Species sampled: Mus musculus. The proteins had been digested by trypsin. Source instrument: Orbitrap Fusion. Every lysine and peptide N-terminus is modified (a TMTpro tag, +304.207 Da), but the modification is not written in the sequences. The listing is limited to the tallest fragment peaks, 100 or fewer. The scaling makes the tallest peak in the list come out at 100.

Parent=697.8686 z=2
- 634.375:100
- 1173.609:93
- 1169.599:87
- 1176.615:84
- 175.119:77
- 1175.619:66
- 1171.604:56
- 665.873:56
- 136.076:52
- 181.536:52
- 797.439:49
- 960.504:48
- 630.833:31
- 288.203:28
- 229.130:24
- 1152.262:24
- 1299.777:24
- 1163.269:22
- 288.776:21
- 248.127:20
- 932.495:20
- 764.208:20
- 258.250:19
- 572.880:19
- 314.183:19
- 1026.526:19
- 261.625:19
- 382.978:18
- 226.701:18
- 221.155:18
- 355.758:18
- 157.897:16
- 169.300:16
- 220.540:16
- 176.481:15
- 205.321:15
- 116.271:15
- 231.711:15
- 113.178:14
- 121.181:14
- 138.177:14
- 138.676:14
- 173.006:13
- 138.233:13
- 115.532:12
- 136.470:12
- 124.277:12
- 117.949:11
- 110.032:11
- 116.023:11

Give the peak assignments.
175.119	y_1 +R
288.203	y_2 +L
634.375	b_3 +TLD
797.439	b_4 +Y
960.504	b_5 +Y
665.873	prec-CH4SO++
136.076	imm Y

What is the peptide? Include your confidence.
TLDYYM[Oxidation]LR
Estimated confidence: high